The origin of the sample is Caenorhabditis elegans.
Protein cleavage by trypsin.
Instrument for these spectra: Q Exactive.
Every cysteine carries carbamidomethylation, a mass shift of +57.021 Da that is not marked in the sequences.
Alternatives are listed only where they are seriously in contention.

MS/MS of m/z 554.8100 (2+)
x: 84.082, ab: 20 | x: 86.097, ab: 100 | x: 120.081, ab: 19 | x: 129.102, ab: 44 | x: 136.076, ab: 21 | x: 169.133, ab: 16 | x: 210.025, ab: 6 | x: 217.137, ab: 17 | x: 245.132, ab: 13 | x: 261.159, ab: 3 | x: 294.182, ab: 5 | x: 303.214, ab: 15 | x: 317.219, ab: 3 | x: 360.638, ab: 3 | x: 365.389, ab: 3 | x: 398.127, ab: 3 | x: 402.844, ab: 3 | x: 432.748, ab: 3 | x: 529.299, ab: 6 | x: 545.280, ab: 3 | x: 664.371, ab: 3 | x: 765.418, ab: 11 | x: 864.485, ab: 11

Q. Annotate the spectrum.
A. 303.214: y2 +KR, 664.371: y5 +FVD, 765.418: y6 +T, 864.485: y7 +V, 432.748: y7^2, 245.132: b2 +LM, 217.137: a2, 84.082: Imm-K-NH3, 86.097: Imm-L/I, 120.081: Imm-F

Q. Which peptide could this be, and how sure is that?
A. LMVTFVDKR
How sure: 99%

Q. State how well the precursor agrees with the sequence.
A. The error is -5.1 ppm relative to the theoretical m/z of 554.8128.

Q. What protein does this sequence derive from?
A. Major sperm protein (vpr-1, O44782), residues 120 to 128.